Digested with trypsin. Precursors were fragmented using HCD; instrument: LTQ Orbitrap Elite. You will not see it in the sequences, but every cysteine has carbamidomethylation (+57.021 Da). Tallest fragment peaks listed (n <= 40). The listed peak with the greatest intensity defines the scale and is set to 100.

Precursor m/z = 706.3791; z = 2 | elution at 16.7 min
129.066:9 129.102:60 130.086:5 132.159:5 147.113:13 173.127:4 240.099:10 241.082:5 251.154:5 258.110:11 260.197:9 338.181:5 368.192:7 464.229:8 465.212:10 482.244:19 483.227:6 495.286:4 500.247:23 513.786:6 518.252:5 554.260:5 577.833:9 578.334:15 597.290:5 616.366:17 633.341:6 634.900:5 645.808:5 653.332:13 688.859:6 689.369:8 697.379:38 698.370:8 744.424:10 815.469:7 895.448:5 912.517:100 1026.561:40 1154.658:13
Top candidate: EQKNPAQGAEVLK (99%)
Elemental formula: C60H102N18O21
Calculated monoisotopic mass: 1410.7467 Da
Mass error: -2.2 ppm
Bond coverage: 8 of 12
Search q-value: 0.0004
Observed mass: 1410.744 Da
Fragment assignments:
  147.113 y1
  260.197 y2
  616.366 y6
  744.424 y7
  815.469 y8
  912.517 y9
  1026.561 y10
  513.786 y10 2+
  1154.658 y11
  577.833 y11 2+
  258.110 b2
  500.247 b4
  597.290 b5
  129.102 y1-H2O
  130.086 y1-NH3
  633.341 y12-NH3 2+
  240.099 b2-H2O
  241.082 b2-NH3
  368.192 b3-H2O
  482.244 b4-H2O
  483.227 b4-NH3
  518.252 b10-H2O 2+
  697.379 p-H2O 2+
  129.066 int GA
  554.260 int PAQGAE